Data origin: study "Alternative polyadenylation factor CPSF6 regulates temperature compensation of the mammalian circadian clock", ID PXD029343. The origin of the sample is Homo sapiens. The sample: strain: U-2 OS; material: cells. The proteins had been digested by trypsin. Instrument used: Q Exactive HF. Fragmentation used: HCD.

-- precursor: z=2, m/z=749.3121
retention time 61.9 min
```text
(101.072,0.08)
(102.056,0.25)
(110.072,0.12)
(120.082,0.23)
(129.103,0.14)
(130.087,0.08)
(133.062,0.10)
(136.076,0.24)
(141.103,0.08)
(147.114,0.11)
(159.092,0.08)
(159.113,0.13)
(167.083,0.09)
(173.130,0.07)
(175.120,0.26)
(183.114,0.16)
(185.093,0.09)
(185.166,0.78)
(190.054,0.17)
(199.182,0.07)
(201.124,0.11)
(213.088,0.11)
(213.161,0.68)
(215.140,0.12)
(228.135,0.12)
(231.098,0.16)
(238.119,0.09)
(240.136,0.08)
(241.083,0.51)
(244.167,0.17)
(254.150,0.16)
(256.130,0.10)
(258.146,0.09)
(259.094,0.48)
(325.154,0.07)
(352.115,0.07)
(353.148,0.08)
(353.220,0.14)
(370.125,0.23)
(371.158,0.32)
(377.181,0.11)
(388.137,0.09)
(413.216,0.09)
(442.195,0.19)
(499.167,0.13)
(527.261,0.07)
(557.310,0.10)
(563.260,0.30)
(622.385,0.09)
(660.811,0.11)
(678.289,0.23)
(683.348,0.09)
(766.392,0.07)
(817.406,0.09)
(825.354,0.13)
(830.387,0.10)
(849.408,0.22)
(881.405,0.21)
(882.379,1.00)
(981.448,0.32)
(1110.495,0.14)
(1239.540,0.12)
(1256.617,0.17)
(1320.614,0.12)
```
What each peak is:
| m/z | ion |
|---|---|
| 102.056 | a_1+ |
| 120.082 | immonium F |
| 159.092 | immonium W |
| 175.120 | y_1+ |
| 231.098 | a_2+ |
| 241.083 | b_2-H2O+ |
| 259.094 | b_2+ |
| 370.125 | b_3-H2O+ |
| 377.181 | y_3+ |
| 388.137 | b_3+ |
| 499.167 | b_4-H2O+ |
| 563.260 | y_4+ |
| 678.289 | y_5+ |
| 825.354 | y_6+ |
| 882.379 | y_7+ |
| 981.448 | y_8+ |
| 1110.495 | y_9+ |
| 1239.540 | y_10+ |
Leading candidate: EEEEVGFDWSDR
Reliability: 99%
Close rivals: none close
Molecular formula: C64H88N16O26; Calculated monoisotopic mass: 1496.6056 Da; Intensity explained: 42%; Cleavages seen: 9 of 11; Neutral mass: 1496.610 Da